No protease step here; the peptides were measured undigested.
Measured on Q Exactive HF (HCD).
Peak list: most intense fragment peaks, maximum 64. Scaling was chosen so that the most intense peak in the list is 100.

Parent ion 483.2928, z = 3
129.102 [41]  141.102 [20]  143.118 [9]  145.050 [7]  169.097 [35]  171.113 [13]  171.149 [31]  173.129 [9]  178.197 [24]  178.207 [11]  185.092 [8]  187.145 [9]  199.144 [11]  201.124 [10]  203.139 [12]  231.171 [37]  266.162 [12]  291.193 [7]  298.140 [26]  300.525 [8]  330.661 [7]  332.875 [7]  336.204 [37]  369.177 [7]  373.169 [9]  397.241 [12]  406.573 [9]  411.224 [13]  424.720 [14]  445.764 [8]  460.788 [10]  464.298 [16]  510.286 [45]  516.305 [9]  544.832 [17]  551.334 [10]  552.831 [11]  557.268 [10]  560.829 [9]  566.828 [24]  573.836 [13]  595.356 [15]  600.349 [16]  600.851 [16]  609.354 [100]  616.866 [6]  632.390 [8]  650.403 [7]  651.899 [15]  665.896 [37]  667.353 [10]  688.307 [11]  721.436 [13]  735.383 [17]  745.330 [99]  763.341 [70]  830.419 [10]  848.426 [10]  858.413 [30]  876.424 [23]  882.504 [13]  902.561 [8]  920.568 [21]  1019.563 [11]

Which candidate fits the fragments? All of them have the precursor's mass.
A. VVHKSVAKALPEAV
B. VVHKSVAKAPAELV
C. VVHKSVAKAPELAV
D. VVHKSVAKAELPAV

Option B.

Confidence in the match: secure
Assignments:
231.171,y2 +LV
199.144,b2 +VV
336.204,b3 +H
464.298,b4 +K
551.334,b5 +S
650.403,b6 +V
721.436,b7 +A
920.568,b9 +KA
460.788,b9^2
544.832,b11^2 +PA
609.354,b12^2 +E
665.896,b13^2 +L
632.390,b6-H2O
902.561,b9-H2O
600.349,b12-H2O^2
171.149,a2
298.140,internal PAE
369.177,internal APAE
411.224,internal PAEL
600.851,b12-H2O^2 isotope